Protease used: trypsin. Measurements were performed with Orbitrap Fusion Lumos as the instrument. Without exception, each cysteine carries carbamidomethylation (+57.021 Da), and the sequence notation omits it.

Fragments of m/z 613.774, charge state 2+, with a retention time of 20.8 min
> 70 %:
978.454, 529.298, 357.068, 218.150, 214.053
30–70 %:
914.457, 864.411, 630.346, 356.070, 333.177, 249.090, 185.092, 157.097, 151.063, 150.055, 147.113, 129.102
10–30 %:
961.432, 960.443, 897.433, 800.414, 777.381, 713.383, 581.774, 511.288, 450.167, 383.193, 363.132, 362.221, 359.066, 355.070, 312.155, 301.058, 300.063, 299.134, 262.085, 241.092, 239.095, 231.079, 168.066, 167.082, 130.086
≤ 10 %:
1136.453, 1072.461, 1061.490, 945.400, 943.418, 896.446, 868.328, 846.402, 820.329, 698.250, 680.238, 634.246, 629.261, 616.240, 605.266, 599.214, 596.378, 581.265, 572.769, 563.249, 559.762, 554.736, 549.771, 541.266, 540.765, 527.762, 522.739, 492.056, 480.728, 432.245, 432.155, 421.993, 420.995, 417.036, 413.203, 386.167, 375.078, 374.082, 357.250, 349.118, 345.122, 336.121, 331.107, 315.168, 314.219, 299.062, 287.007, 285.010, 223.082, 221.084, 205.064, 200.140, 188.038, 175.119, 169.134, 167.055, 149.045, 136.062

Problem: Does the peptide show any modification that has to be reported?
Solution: Yes, it is modified: oxidation on M2 and oxidation on M5.

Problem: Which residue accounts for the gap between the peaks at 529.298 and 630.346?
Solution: The spacing comes out at 101.048. That corresponds to threonine (T), residue mass 101.048.

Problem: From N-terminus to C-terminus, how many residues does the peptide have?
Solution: Residues: 11.

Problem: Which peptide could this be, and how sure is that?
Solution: TM[Oxidation]NSM[Oxidation]TPVDAK
Est. probability: 99%

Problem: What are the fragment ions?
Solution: 147.113 y1 | 218.150 y2 | 333.177 y3 | 432.245 y4 | 529.298 y5 | 630.346 y6 | 777.381 y7 | 864.411 y8 | 978.454 y9 | 563.249 y10 2+ | 249.090 b2 | 363.132 b3 | 450.167 b4 | 698.250 b6 | 129.102 y1-H2O | 130.086 y1-NH3 | 200.140 y2-H2O | 315.168 y3-H2O | 511.288 y5-H2O | 713.383 y7-CH4SO | 800.414 y8-CH4SO | 846.402 y8-H2O | 914.457 y9-CH4SO | 960.443 y9-H2O | 961.432 y9-NH3 | 480.728 y9-H2O 2+ | 1061.490 y10-CH4SO | 554.736 y10-NH3 2+ | 185.092 b2-CH4SO | 231.079 b2-H2O | 299.134 b3-CH4SO | 345.122 b3-H2O | 386.167 b4-CH4SO | 432.155 b4-H2O | 634.246 b6-CH4SO | 680.238 b6-H2O | 945.400 b9-CH4SO | 581.774 precursor-CH4SO 2+ | 605.266 precursor-NH3 2+ | 312.155 int. PVD | 331.107 int. M[Oxidation]NS-H2O | 336.121 int. SM[Oxidation]T | 349.118 int. M[Oxidation]NS | 383.193 int. PVDA | 413.203 int. TPVD

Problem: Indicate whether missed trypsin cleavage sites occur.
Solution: No site was missed.

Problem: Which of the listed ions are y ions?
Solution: y1, y2, y3, y4, y5, y6, y7, y8, y9 and y10.

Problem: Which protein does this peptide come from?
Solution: Filopodin, putative (EHI_080740, C4M9P2), residues 238 to 248.

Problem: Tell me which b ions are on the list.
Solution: b2, b3, b4 and b6.